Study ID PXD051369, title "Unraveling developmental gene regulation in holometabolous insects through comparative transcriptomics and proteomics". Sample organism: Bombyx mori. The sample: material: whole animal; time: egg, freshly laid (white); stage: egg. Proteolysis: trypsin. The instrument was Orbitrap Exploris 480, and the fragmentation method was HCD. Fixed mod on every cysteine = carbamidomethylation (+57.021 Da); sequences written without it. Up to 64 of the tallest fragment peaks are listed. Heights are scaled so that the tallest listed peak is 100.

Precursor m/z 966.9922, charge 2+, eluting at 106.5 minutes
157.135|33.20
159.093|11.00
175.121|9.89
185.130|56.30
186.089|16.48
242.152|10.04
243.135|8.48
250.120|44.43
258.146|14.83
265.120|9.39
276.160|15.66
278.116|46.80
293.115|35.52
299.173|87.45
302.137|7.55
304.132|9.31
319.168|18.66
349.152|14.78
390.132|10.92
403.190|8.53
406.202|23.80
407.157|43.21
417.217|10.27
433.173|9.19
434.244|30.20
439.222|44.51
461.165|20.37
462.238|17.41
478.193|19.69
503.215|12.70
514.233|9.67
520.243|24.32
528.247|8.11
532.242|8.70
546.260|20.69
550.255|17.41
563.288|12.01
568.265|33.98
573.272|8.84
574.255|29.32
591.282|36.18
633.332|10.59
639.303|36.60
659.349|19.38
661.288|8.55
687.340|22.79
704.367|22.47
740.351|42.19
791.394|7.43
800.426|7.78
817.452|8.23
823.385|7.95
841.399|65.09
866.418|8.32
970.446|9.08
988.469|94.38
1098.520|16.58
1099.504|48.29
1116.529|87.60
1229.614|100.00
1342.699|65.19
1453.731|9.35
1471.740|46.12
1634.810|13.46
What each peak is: 276.160 = y2 +EK, 439.222 = y3 +Y, 568.265 = y4 +E, 639.303 = y5 +A, 740.351 = y6 +T, 841.399 = y7 +T, 988.469 = y8 +F, 1116.529 = y9 +Q, 1229.614 = y10 +L, 1342.699 = y11 +L, 1471.740 = y12 +E, 1634.810 = y13 +Y, 185.130 = b2 +LA, 299.173 = b3 +N, 462.238 = b4 +Y, 591.282 = b5 +E, 704.367 = b6 +L, 817.452 = b7 +L, 258.146 = y2-18, 550.255 = y4-18, 823.385 = y7-18, 1098.520 = y9-18, 1099.504 = y9-17, 1453.731 = y12-18, 866.418 = y14-17(2+), 573.272 = b5-18, 574.255 = b5-17, 687.340 = b6-17, 800.426 = b7-17, 157.135 = a2, 434.244 = a4, 563.288 = a5, 186.089 = int AN, 242.152 = int LQ, 243.135 = int EL, 250.120 = int NY-28, 265.120 = int YE-28, 278.116 = int NY, 293.115 = int YE, 302.137 = int TAE, 349.152 = int ANY, 406.202 = int YEL, 407.157 = int NYE, 478.193 = int ANYE, 520.243 = int NYEL
Leading candidate: LANYELLQFTTAEYEK - 99%
Monoisotopic mass: 1931.9517 Da
Intensity explained: 87%
Backbone bonds with an ion: 13 of 15
From protein: Adenylate cyclase (692922, Q2F5T9)
Residues: 70-85